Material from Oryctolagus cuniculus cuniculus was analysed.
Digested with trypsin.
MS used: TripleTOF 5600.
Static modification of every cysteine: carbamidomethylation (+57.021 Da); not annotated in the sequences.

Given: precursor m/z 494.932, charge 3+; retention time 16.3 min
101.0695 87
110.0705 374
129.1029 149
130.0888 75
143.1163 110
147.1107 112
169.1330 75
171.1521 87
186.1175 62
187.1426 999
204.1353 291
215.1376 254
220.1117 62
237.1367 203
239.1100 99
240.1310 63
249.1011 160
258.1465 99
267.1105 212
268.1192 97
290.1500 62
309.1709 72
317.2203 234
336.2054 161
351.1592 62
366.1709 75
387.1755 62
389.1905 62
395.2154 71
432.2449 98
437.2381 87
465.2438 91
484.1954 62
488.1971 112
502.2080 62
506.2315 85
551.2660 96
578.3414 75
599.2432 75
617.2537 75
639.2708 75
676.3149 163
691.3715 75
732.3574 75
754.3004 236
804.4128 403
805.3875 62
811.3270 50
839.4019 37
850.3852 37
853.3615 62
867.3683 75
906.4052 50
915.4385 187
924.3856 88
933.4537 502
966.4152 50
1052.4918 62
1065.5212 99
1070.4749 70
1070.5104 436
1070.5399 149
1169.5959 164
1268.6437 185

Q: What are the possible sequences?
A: TLVVHEKEDDLGK, 0.99

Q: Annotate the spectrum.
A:
110.0705  Imm-H
129.1029  y1-H2O
130.0888  y1-NH3
147.1107  y1
187.1426  a2
204.1353  y2
215.1376  b2
237.1367  internal VH
258.1465  internal EK
267.1105  internal HE
317.2203  y3
336.2054  internal VVH
432.2449  y4
465.2438  internal VVHE
488.1971  internal KEDD
676.3149  y6
691.3715  y12^2+
804.4128  y7
915.4385  y8-H2O
933.4537  y8
1052.4918  y9-H2O
1070.5104  y9
1169.5959  y10
1268.6437  y11

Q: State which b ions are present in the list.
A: b2.

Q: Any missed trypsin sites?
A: n = 1; after K7.